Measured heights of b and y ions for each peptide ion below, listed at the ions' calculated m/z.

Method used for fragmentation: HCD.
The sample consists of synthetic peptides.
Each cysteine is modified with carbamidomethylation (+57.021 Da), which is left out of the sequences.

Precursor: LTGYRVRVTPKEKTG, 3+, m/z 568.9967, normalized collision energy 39
177.0870 67 y2
215.1390 17 b2
305.1819 19 y3
423.7509 28 b7^2
523.8089 10 b9^2
636.3828 100 b11^2
700.9041 59 b12^2
745.9255 10 y13^2
764.9515 89 b13^2
796.4493 12 y14^2

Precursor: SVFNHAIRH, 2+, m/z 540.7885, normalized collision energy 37
156.0768 63 y1
187.1077 51 b2
248.6532 12 y4^2
312.1779 23 y2
317.1826 38 y5^2
334.1761 8 b3
374.2041 16 y6^2
425.2619 24 y3
447.7383 28 y7^2
463.2538 6 b8^2
496.2990 100 y4
585.2780 8 b5
633.3580 60 y5
656.3151 12 b6
747.4009 56 y6
769.3992 3 b7
894.4693 80 y7
925.5002 7 b8

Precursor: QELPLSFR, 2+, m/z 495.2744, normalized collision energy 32
175.1190 6 y1
258.1085 15 b2
310.1818 39 y5^2
322.1874 3 y2
366.7238 1 y6^2
371.1925 7 b3
409.2194 19 y3
468.2453 1 b4
522.3035 15 y4
619.3562 100 y5
732.4403 28 y6
815.4298 1 b7
861.4828 4 y7

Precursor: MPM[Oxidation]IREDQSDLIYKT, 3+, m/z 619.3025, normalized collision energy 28
120.0655 12 y1
229.1005 5 b2
248.1605 33 y2
319.1996 1 y5^2
323.1642 2 b5^2
376.1359 3 b3
411.2238 23 y3
445.1989 9 b7^2
484.2584 3 y8^2
489.2200 2 b4
509.2282 5 b8^2
524.3079 9 y4
552.7443 3 b9^2
610.2578 65 b10^2
637.3920 8 y5
666.7997 48 b11^2
684.3437 8 y11^2
723.3418 15 b12^2
740.8857 8 y12^2
752.4189 4 y6
804.8735 2 b13^2
814.4034 29 y13^2
839.4509 5 y7
862.9298 100 y14^2
868.9210 2 b14^2
889.3906 4 b7
967.5095 4 y8
1017.4492 2 b8
1104.4812 3 b9
1219.5082 7 b10
1332.5923 9 b11
1445.6763 5 b12

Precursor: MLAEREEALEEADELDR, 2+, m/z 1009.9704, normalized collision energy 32
175.1190 100 y1
245.1318 16 b2
316.1689 11 b3
403.2299 19 y3
532.2725 86 y4
601.3126 12 b5
647.2995 6 y5
718.3366 23 y6
730.3552 5 b6
787.8683 50 y13^2
847.3792 28 y7
852.3896 5 y14^2
859.3978 25 b7
930.4349 11 b8
976.4218 20 y8
1043.5190 16 b9
1089.5059 15 y9
1160.5430 33 y10
1172.5616 24 b10
1289.5856 20 y11
1301.6042 29 b11
1372.6414 10 b12
1418.6282 18 y12
1487.6682 71 b13
1616.7108 17 b14
1844.8219 49 b16